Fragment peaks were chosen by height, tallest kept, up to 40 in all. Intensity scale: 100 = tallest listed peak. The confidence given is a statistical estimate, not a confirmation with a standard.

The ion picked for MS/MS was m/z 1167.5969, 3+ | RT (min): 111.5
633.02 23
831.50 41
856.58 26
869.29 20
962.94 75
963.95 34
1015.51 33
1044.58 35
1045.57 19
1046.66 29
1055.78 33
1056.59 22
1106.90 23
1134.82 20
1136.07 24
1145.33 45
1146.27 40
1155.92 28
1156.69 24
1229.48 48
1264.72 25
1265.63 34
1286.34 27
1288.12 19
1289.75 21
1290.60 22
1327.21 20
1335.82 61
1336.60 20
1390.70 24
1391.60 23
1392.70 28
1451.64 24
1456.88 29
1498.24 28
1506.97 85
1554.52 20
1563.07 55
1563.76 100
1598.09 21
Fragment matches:
| m/z | ion |
|---|---|
| 831.50 | y7 |
| 1044.58 | y9 +NV |
| 1289.75 | y11 +NM |
| 1390.70 | y12 +T |
| 1015.51 | y27(3+) |
| 856.58 | b5 |
| 1264.72 | b9 |
| 633.02 | b9(2+) |
| 869.29 | b13(2+) |
| 1055.78 | b17(2+) |
| 1456.88 | b24(2+) |
| 1563.07 | b26(2+) +VI |
| 1046.66 | b17-H2O(2+) |
| 1045.57 | y9+i |
| 1391.60 | y12+i |
Match: [TMT6plex]-LNDHFPLVVWQTGSGTQTNMNVNEVISNR selected as M+1
How sure: long shot
Not ruled out: [TMT6plex]-LNDHFPLVVWQTGSGTQ[Deamidated]TNMNVNEVISNR (long shot); [TMT6plex]-LNDHFPLVVWQ[Deamidated]TGSGTQTNMNVNEVISNR (long shot); [TMT6plex]-LN[Deamidated]DHFPLVVWQTGSGTQTNMNVNEVISNR (long shot)
Measured neutral mass: 3499.769 Da (M+1 peak)

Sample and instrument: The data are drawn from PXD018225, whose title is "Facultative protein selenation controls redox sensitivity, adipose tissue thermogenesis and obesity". The biological material was derived from Mus musculus. The proteins underwent trypsin digestion. For these measurements the instrument was LTQ Orbitrap Velos and fragmentation was done by CID. Expect fragment mass errors of up to 0.5 m/z.